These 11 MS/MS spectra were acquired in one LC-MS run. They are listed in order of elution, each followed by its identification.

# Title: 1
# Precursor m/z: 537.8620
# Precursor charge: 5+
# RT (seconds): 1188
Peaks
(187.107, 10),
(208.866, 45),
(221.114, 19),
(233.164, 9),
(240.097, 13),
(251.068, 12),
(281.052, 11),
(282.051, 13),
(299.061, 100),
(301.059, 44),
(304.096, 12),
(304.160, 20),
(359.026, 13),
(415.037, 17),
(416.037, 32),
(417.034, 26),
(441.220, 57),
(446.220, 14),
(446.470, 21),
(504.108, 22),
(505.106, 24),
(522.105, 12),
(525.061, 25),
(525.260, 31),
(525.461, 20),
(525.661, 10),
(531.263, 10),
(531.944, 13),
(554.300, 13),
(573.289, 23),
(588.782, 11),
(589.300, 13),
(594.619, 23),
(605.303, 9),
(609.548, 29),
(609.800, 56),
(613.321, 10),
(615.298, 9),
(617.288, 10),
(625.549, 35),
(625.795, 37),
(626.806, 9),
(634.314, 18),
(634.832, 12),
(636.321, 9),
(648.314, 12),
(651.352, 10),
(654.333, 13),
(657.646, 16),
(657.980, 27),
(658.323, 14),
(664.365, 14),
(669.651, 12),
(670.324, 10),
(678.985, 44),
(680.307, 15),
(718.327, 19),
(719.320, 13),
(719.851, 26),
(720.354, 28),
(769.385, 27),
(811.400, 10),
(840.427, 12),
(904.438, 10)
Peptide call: SVM[+15.9949]NRDGKPM[+15.9949]VGNYRPPCPLHER
ID confidence: strong, 90%
Other possibilities: none
From protein: carbonic anhydrase (pdam_00018578, A0A3M6UW47)
Peak assignments:
187.107  b2
221.114  y3^2
304.160  y2
441.220  y3
525.061  parent-CH4SO^5
525.260  parent-CH4SO^5 isotope
525.461  parent-CH4SO^5 2nd isotope
525.661  parent-CH4SO^5 3rd isotope
531.263  int NYRP
554.300  y4
594.619  y15^3
615.298  b11-H2O^2
634.314  y10^2
651.352  y5
678.985  b18^3
719.320  b6
719.851  y12^2
720.354  y12^2 isotope
769.385  y13^2
840.427  b8-CH4SO
904.438  b8

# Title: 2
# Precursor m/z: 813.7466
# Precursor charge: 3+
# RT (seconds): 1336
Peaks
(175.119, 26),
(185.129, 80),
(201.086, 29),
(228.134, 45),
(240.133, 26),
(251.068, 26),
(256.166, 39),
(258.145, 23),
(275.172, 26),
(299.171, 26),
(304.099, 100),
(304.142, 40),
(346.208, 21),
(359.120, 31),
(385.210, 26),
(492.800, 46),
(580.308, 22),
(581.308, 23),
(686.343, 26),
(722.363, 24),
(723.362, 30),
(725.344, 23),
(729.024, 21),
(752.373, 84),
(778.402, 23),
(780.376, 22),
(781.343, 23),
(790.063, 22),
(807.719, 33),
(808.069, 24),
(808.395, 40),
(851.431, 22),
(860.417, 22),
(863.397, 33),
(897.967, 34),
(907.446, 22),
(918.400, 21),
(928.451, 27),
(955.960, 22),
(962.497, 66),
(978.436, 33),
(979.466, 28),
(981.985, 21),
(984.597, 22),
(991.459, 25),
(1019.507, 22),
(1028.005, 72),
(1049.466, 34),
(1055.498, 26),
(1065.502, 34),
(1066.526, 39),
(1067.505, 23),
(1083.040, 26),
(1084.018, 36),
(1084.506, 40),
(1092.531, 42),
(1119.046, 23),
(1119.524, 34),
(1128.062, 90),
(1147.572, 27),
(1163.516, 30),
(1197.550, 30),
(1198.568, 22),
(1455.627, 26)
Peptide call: ALAEMEEEKAHTDQRLQALQK
ID confidence: strong, 90%
Other possibilities: none
Modifications: none
Chemical formula: C102H171N31O36S
From protein: Rootletin-like coiled-coil domain-containing protein (pdam_00009995, A0A3M6V0K0)
Peak assignments:
185.129  b2
256.166  b3
258.145  y2-NH3
275.172  y2
385.210  b4
492.800  y8^2
752.373  y19^3
808.069  parent-NH3^3
897.967  y15^2
962.497  y16^2
981.985  b17-H2O^2
984.597  y8
1019.507  y17-NH3^2
1028.005  y17^2
1083.040  b19^2
1084.018  y18-NH3^2
1084.506  b10-H2O
1092.531  y18^2
1119.046  y19-H2O^2
1128.062  y19^2
1455.627  b13

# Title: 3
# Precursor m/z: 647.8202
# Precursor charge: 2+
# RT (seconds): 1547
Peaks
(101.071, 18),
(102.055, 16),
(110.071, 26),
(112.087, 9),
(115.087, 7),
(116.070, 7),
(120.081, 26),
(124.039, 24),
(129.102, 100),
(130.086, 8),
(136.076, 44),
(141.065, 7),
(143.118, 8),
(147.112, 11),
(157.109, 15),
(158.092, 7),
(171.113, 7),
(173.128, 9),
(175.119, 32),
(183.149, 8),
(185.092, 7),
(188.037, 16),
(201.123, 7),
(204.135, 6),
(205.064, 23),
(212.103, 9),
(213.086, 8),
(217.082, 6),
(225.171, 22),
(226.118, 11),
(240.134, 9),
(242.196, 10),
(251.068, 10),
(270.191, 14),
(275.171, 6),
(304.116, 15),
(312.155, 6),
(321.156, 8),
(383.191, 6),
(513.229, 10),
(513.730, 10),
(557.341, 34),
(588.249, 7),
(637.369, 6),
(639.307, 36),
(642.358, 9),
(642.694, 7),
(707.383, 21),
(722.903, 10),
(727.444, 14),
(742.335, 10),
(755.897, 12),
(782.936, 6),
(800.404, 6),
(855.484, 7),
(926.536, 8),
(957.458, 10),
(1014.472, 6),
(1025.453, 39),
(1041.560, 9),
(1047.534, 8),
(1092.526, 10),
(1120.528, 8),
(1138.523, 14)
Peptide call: RIPGGPEFCYR
ID confidence: strong, 90%
Other possibilities: none
From protein: Uncharacterized protein (pdam_00002946, A0A3M6U8U5)
Peak assignments:
102.055  imm(E)
112.087  imm(R-NH3)
120.081  imm(F)
136.076  imm(Y)
157.109  y1-H2O
158.092  y1-NH3
175.119  y1
212.103  int PGG
242.196  a2
270.191  b2
321.156  y2-NH3
513.229  y9^2
513.730  y9^2 isotope
588.249  y4
639.307  parent-NH3^2
707.383  b7
957.458  b9
1025.453  y9
1092.526  a10
1120.528  b10
1138.523  y10

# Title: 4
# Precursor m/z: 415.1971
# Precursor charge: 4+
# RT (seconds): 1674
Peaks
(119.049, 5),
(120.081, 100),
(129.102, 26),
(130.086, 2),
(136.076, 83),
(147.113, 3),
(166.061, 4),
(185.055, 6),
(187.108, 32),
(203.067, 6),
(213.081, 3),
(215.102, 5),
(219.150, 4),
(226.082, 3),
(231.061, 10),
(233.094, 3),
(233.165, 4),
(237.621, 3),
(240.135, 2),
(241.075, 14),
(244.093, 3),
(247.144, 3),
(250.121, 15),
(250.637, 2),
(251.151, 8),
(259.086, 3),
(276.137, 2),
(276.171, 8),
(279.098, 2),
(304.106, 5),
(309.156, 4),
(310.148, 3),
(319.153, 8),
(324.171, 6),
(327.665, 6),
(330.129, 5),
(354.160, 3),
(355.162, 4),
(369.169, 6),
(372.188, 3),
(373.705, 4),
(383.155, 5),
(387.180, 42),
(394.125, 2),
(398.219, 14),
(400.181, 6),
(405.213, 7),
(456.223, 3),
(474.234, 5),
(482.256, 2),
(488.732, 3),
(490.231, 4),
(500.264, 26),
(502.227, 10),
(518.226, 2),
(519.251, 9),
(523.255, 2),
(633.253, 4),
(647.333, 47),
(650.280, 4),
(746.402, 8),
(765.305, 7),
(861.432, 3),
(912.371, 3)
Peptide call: FKENYDDVFIHCK
ID confidence: strong, 90%
Other possibilities: none
From protein: CUB and zona pellucida-like domain-containing protein 1 (PMEA_00024742, A0AAU9XKK1)
Peak assignments:
120.081  imm(F)
129.102  y1-H2O
130.086  y1-NH3
136.076  imm(Y)
147.113  y1
187.108  int DV-CO
203.067  int DD-CO
213.081  int HC-CO
215.102  int DV
219.150  int VF-CO
226.082  int EN-H2O
231.061  int DD
233.094  y2-NH3
241.075  int HC
244.093  int EN
247.144  int VF
250.121  y2
250.637  y4^2
251.151  int IH
276.171  b2
279.098  int YD
324.171  y5^2
330.129  int DDV
354.160  int IHC
369.169  y3-H2O
372.188  int KEN
373.705  y6^2
387.180  y3
394.125  int YDD
398.219  int FIH
405.213  b3
482.256  y4-H2O
488.732  y8^2
500.264  y4
502.227  b4-NH3
519.251  b4
647.333  y5
746.402  y6
861.432  y7
912.371  b7

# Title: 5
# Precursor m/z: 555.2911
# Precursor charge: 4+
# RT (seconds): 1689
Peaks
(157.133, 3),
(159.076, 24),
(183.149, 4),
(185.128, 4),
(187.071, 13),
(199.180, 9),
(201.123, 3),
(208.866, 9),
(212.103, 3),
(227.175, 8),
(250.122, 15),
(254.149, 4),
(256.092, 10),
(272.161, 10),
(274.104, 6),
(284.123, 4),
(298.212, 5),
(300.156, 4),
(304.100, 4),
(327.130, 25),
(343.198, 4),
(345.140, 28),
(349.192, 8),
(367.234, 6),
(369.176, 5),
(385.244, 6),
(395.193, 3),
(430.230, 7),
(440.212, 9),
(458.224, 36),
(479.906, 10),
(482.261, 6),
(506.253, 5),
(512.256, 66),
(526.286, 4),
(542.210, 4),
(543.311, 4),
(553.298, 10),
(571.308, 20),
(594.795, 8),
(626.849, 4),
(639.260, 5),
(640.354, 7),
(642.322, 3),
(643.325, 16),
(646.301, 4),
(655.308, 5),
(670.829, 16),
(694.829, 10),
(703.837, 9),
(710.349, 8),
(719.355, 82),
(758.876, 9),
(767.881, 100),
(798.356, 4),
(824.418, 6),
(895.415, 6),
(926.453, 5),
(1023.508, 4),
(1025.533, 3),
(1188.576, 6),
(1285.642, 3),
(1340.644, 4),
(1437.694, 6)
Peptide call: DASAILLPPGEEEQKKYVCK
ID confidence: strong, 90%
Other possibilities: none
Peak assignments:
157.133  int AI-CO
159.076  a2
185.128  int AI
187.071  b2
199.180  int IL-CO
227.175  int IL
250.122  y2
254.149  int SAI-H2O
256.092  b3-H2O
272.161  int SAI
274.104  b3
284.123  int PGE
298.212  int AIL
327.130  b4-H2O
343.198  int ASAI
345.140  b4
349.192  y3
385.244  int SAIL
430.230  a5
440.212  b5-H2O
458.224  b5
479.906  y12^3
512.256  y4
542.210  int PGEEE
543.311  a6
553.298  b6-H2O
571.308  b6
639.260  int PPGEEE
640.354  y5
642.322  y10^2
670.829  y11^2
710.349  y12-H2O^2
719.355  y12^2
758.876  y13-H2O^2
767.881  y13^2
824.418  y14^2
1340.644  y11
1437.694  y12

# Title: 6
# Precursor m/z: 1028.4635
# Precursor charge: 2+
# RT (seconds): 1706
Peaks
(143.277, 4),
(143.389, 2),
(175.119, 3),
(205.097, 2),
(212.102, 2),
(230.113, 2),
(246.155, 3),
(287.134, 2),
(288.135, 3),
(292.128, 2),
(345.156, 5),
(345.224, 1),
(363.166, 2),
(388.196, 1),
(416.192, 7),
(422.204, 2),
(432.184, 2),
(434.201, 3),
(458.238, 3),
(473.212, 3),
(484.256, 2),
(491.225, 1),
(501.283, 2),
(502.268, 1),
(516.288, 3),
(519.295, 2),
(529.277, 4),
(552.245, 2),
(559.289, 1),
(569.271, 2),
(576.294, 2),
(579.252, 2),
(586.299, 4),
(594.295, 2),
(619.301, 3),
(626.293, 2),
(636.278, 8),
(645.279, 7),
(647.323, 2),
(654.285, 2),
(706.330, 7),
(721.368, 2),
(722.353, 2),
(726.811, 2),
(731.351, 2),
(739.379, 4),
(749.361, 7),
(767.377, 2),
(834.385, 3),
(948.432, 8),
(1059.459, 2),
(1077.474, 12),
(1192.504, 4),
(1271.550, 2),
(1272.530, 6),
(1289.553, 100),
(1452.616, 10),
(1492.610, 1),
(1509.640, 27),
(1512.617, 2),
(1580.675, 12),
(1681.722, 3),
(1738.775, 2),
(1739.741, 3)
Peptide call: IGFGTAGYPDENQSCGNVAR
ID confidence: strong, 90%
Other possibilities: none
From protein: Fibrinogen C-terminal domain-containing protein (pdam_00018067, A0A3M6USX8)
Peak assignments:
175.119  y1
205.097  int GF
212.102  int GTA-H2O
230.113  int GTA
246.155  y2
287.134  int GTAG
292.128  int AGY
345.224  y3
363.166  int GFGT
458.238  b5-H2O
516.288  y5
529.277  b6-H2O
586.299  b7-H2O
619.301  y6
636.278  y12-H2O^2
645.279  y12^2
706.330  y7
726.811  y13^2
739.379  a8
749.361  b8-H2O
767.377  b8
834.385  y8
948.432  y9
1059.459  y10-H2O
1077.474  y10
1192.504  y11
1271.550  y12-H2O
1272.530  y12-NH3
1289.553  y12
1452.616  y13
1492.610  y14-NH3
1509.640  y14
1580.675  y15
1681.722  y16

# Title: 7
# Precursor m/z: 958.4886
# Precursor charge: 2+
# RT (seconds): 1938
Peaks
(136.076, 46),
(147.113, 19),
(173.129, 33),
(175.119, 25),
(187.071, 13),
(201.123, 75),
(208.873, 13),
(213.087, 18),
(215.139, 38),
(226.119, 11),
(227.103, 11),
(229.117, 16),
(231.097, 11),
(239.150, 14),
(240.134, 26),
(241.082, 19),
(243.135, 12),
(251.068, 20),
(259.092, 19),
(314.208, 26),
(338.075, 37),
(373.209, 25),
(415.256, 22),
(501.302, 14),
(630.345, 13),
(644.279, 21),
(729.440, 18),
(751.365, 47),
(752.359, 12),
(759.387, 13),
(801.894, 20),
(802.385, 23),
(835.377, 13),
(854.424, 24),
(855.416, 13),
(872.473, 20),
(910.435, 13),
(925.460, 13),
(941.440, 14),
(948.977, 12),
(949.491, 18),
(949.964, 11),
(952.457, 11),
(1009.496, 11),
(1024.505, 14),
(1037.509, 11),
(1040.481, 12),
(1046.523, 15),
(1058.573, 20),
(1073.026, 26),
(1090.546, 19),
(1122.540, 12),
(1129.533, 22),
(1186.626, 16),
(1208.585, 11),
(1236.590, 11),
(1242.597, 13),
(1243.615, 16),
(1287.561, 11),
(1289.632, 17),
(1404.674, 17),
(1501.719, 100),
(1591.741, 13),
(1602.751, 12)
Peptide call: SLLTPDCGASVLEEKPEK
ID confidence: strong, 90%
Other possibilities: none
From protein: AB hydrolase-1 domain-containing protein (pdam_00011202, A0A3M6TSH4)
Peak assignments:
147.113  y1
173.129  a2
201.123  b2
213.087  int PD
215.139  int LT
227.103  int PE
231.097  int EE-CO
241.082  int EE-H2O
243.135  int LE
259.092  int EE
314.208  b3
373.209  y3
415.256  b4
501.302  y4
630.345  y5
751.365  y14^2
759.387  y6
801.894  y15^2
872.473  y7
949.491  parent-H2O^2
949.964  parent-NH3^2
1058.573  y9
1186.626  y11
1289.632  y12
1404.674  y13
1501.719  y14
1602.751  y15

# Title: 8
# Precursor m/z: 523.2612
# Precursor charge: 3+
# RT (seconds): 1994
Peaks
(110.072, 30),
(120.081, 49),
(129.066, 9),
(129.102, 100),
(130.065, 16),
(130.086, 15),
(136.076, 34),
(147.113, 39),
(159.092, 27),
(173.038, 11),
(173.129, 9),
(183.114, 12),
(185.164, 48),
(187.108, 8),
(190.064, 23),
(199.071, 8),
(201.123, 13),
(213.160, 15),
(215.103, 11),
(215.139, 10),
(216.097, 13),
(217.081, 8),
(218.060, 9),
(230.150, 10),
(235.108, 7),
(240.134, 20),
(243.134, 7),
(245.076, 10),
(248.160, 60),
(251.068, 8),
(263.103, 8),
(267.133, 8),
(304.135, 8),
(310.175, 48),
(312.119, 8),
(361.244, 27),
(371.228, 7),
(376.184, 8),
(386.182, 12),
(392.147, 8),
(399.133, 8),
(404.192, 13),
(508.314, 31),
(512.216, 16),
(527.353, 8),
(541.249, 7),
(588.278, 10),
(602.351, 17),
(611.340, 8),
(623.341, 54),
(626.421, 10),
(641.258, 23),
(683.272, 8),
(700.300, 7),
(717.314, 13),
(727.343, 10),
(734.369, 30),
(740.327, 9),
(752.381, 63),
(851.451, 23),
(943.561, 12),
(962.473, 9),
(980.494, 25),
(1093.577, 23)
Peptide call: NCEKIEVEDFLTK
ID confidence: strong, 90%
Other possibilities: none
From protein: Uncharacterized protein (pdam_00002946, A0A3M6U8U5)
Peak assignments:
120.081  imm(F)
129.102  y1-H2O
130.086  y1-NH3
147.113  y1
190.064  a2
215.139  int LT
217.081  int ED-CO
218.060  b2
230.150  y2-H2O
235.108  int DF-CO
243.134  int IE
245.076  int ED
248.160  y2
263.103  int DF
361.244  y3
371.228  int EKI
376.184  int DFL
392.147  int EDF
508.314  y4
588.278  b5
611.340  y10^2
623.341  y5
700.300  b6-NH3
734.369  y6-H2O
752.381  y6
851.451  y7
980.494  y8
1093.577  y9

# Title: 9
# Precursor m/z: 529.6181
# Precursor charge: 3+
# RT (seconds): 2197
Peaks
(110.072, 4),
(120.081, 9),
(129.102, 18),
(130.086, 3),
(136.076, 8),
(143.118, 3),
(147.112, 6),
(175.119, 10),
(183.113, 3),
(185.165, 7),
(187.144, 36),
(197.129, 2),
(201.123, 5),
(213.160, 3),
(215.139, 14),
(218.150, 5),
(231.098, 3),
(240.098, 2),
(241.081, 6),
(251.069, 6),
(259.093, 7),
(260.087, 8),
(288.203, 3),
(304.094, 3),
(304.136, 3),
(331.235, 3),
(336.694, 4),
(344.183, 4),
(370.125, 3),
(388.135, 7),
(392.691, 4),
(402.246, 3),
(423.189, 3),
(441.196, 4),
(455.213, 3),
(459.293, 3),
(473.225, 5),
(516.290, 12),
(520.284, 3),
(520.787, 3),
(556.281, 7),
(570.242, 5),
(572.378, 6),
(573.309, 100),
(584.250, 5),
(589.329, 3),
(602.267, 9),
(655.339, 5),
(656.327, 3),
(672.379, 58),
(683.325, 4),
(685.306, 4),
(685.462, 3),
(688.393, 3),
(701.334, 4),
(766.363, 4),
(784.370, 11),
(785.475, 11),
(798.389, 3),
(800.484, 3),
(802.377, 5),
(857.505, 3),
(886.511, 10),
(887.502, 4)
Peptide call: TLEEEVTLVGNNLR
ID confidence: very strong, 99%
Other possibilities: none
Modifications: none
Chemical formula: C67H115N19O25
From protein: Tropomyosin (pdam_00000811, A0A3M6TVE0)
Peak assignments:
175.119  y1
183.113  int VT-H2O
185.165  int LV-CO
187.144  a2
197.129  b2-H2O
201.123  int VT
213.160  int LV
215.139  b2
231.098  int EE-CO
241.081  int EE-H2O
259.093  int EE
288.203  y2
336.694  y6^2
344.183  b3
370.125  int EEE-H2O
388.135  int EEE
402.246  y3
455.213  b4-H2O
473.225  b4
516.290  y4
556.281  y5-NH3
573.309  y5
584.250  b5-H2O
602.267  b5
672.379  y6
683.325  b6-H2O
701.334  b6
784.370  b7-H2O
802.377  b7
886.511  y8

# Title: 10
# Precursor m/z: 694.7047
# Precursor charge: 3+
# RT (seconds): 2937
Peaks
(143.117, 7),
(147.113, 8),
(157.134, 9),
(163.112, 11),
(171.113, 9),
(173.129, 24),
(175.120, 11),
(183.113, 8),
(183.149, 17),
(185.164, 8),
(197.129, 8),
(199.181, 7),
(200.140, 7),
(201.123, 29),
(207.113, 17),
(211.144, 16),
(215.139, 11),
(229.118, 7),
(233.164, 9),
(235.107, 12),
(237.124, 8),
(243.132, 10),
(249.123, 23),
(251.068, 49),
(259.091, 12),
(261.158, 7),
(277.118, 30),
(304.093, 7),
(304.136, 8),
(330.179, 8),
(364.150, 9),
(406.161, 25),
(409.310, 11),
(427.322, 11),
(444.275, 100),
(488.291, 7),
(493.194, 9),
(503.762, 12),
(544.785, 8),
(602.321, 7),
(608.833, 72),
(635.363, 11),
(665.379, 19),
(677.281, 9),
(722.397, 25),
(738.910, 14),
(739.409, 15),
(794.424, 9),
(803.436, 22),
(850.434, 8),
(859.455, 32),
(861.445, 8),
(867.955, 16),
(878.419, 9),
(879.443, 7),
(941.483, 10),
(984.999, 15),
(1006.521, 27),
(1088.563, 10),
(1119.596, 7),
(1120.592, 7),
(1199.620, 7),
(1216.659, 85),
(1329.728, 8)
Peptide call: ISFEEFLPIFHSFGQRK
ID confidence: strong, 90%
Other possibilities: none
Modifications: none
Chemical formula: C100H144N24O25
Peak assignments:
147.113  y1
173.129  a2
183.113  b2-H2O
183.149  int LP-CO
201.123  b2
207.113  int SF-CO
211.144  int LP
233.164  int FL-CO
235.107  int SF
249.123  int FE-CO
259.091  int EE
261.158  int FL
277.118  int FE
330.179  b3-H2O
364.150  int SFE
406.161  int FEE
488.291  y4
493.194  int SFEE
503.762  y8^2
608.833  y10^2
635.363  y5
665.379  y11^2
722.397  y6
738.910  y12^2
739.409  y12^2 isotope
794.424  y13-H2O^2
803.436  y13^2
859.455  y7
867.955  y14^2
941.483  y15^2
984.999  y16^2
1006.521  y8
1119.596  y9
1120.592  y9 isotope
1199.620  y10-NH3
1216.659  y10
1329.728  y11

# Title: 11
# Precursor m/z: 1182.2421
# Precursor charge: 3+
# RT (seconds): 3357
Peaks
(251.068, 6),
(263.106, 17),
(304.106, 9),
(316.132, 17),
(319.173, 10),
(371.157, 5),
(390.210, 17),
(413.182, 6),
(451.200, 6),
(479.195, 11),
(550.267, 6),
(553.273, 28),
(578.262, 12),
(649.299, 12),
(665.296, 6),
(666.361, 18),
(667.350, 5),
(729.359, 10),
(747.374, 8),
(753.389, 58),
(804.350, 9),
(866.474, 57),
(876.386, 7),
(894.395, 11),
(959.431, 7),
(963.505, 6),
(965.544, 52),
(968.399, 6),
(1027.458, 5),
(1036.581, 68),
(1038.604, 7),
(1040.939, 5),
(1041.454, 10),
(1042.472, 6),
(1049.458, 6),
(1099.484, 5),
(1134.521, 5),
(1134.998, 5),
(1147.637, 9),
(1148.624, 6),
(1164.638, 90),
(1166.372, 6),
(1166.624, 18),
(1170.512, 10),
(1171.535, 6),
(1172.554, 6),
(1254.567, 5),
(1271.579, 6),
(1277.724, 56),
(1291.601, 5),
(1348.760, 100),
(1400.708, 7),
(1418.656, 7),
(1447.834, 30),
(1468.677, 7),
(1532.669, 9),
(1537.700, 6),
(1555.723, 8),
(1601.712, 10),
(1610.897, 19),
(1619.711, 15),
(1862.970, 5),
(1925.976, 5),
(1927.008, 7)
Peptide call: EKM[+15.9949]TQIM[+15.9949]FETFNCPAMYVAIQAVLSLYASGR
ID confidence: strong, 85%
Other possibilities: none
From protein: Actin, cytoplasmic (pdam_00019358, A0A3M6UP81)
Peak assignments:
319.173  y3
390.210  y4
553.273  y5
666.361  y6
729.359  b6-H2O
747.374  b6
753.389  y7
866.474  y8
876.386  b7-H2O
965.544  y9
1036.581  y10
1040.939  b17-NH3^2
1049.458  b17^2
1164.638  y11
1170.512  b9
1271.579  b10
1277.724  y12
1348.760  y13
1447.834  y14
1468.677  b12-CH4SO
1532.669  b12
1610.897  y15

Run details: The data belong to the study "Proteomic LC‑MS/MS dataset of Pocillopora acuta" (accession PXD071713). The material is from Pocillopora acuta. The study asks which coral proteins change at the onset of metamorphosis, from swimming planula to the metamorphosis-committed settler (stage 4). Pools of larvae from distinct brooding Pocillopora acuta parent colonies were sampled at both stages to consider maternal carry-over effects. Recorded for this sample: material: whole larvae (pool of 10); time: planula larva. Peptides were generated by digestion with trypsin. Recorded with HCD fragmentation (instrument: Q Exactive HF).